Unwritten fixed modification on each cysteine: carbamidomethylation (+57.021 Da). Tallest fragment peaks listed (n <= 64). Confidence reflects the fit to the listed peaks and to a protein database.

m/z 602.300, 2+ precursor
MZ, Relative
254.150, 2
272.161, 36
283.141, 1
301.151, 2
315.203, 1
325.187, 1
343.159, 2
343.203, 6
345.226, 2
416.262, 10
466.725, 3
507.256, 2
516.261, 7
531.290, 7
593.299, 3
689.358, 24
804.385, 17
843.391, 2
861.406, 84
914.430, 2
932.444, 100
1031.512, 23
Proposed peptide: TAVAGDSADAVAR (confidence 99%)
Mods: none | Chemical formula: C48H82N16O20 | Bonds covered: 8 of 12 | Protein: Polyketide synthase type I (MXAN_4529, Q1D3S6) | Taxon: Myxococcus xanthus | Measured neutral mass: 1202.585 Da | Stretches of unproven order: T1-A2, S7-A8, V11-R13
Ions assigned: y3 = 345.23, y4 = 416.26, y5 = 531.29, y7 = 689.36, y8 = 804.39, y9 = 861.41, y10 = 932.44, y10^2 = 466.73, y11 = 1031.51, y11^2 = 516.26, b3 = 272.16, y9-H2O = 843.39, y10-H2O = 914.43, y11-H2O^2 = 507.26, b3-H2O = 254.15, b4-H2O = 325.19, parent-H2O^2 = 593.30, internal VAGD = 343.16

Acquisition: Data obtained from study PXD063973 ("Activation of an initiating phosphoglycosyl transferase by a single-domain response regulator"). Derived from Myxococcus xanthus DK 1622. Experimental condition: strain: DK1622 background; material: cells. The protein sample was treated with trypsin for digestion. The instrument was Orbitrap Exploris 480, and the fragmentation method was HCD.